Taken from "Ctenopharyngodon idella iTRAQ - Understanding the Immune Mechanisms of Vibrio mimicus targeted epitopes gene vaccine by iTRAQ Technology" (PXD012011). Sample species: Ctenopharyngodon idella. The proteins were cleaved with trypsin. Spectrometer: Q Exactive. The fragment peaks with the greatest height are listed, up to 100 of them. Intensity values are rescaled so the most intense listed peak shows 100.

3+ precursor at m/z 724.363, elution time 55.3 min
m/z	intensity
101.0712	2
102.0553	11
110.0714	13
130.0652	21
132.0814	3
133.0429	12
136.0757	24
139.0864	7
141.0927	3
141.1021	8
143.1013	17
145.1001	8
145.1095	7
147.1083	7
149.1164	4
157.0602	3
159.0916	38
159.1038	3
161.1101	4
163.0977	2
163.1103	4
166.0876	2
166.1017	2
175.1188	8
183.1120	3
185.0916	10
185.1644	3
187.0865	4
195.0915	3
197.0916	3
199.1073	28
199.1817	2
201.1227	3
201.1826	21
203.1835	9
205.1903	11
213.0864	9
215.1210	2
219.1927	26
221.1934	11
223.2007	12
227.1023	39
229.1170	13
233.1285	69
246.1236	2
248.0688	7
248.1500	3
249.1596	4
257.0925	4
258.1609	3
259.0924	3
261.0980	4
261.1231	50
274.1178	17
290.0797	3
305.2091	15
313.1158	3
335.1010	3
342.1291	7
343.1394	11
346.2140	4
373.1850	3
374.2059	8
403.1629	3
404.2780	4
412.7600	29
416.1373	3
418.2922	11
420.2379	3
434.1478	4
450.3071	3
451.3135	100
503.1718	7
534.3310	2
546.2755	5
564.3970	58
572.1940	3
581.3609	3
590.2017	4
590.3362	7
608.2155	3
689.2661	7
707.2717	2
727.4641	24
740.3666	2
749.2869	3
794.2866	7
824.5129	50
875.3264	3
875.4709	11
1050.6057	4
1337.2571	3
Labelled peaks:
- y1, 451.3135
- y2, 564.3970
- y4, 824.5129
- W immonium, 159.0916
- y4(2+), 412.7600
- y3, 727.4641
- Y immonium, 136.0757
- b2, 274.1178
- cleaved tag, 305.2091
- C(cam) immonium, 133.0429
- E immonium, 102.0553
- b3-H2O, 343.1394
- int(PYI), 374.2059
- b6, 794.2866
- b4-H2O, 503.1718
- int(DPE), 342.1291
- b5-H2O, 590.2017
- int(C(cam)SW), 434.1478
- y6, 1050.6057
- b5, 608.2155
- int(SSC(cam)), 335.1010
- int(C(cam)SW-H2O), 416.1373
- int(SWV), 373.1850
- a2, 246.1236
Assignment: WSSC(cam)SWVLDPEPYIK(itraq8) (confidence 0.99)
Modifications: carbamidomethylation on C4 and an iTRAQ 8-plex tag on K15 | Chemical formula: C94[13C]7H147N22[15N]O28S | Calculated monoisotopic mass: 2170.0712 Da | Cleavages seen: 8 of 14 | From protein: Mucin2 (A0A5A4CYI5) | Organism: Ctenopharyngodon idella | Order taken from the database: W1-S2, S3-S5, V7-D9, P10-E11